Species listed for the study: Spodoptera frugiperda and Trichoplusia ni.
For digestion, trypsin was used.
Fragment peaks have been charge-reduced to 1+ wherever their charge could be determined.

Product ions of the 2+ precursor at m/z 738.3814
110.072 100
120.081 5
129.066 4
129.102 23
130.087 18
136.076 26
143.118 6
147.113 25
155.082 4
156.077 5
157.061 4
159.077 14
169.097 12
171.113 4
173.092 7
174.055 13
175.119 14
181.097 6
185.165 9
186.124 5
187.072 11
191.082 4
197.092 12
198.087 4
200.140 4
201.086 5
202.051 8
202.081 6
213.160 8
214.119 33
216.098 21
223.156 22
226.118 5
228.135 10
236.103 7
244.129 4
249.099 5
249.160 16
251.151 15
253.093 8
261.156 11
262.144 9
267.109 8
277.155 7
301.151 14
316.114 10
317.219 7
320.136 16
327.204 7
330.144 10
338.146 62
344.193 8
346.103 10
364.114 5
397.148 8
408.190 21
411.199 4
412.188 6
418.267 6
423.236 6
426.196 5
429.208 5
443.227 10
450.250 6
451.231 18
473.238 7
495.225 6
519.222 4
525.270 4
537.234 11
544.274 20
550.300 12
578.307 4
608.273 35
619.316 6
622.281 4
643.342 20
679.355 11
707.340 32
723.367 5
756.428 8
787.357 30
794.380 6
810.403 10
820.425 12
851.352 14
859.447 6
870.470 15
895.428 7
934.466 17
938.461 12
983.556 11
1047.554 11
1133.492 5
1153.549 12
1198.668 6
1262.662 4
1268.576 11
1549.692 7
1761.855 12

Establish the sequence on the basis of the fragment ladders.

The 2+ precursor ion, m/z 738.3814, has neutral mass 1474.748 Da.

y-ion ladder, read starting at the C-terminus, from H2O plus a proton (19.018):
y1 147.113: +128.095 = K
y2 261.156: +114.043 = N
y3 408.190: +147.034 = M(+15.99)
y4 537.234: +129.044 = E
y5 608.273: +71.039 = A
y6 707.340: +99.067 = V
y7 820.425: +113.085 = L/I
y8 934.466: +114.041 = N
y9 1047.554: +113.088 = L/I
Remainder from the last y ion to MH+: 428.20 = an open gap

From a start of one proton (1.007), the b ions read from the N-terminal end:
b2 214.119: +213.112 = a gap (could be G + R, or N + V, in either order)
b3 301.151: +87.032 = S
b4 429.208: +128.057 = Q

Sequence with mass gaps: [213.112 Da]SQLNLVAEM(ox)NK. Leu and Ile weigh the same, so both are written L.

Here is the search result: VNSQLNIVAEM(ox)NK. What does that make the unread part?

VN accounts for the 213.112 gap (calc. 213.111).
Calculated mass 1474.745 Da; observed 1474.748 Da.

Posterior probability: 99%
Labelled peaks:
129.102	y1-H2O
130.087	y1-NH3
147.113	y1
186.124	a2
197.092	b2-NH3
214.119	b2
244.129	y2-NH3
261.156	y2
301.151	b3
327.204	int NIV
330.144	int NSQ
344.193	y3-CH4SO
408.190	y3
411.199	b4-H2O
412.188	b4-NH3
429.208	b4
443.227	int NSQL
473.238	y4-CH4SO
519.222	y4-H2O
525.270	b5-NH3
537.234	y4
544.274	y5-CH4SO
608.273	y5
643.342	y6-CH4SO
707.340	y6
756.428	y7-CH4SO
820.425	y7
870.470	y8-CH4SO
934.466	y8
983.556	y9-CH4SO
1047.554	y9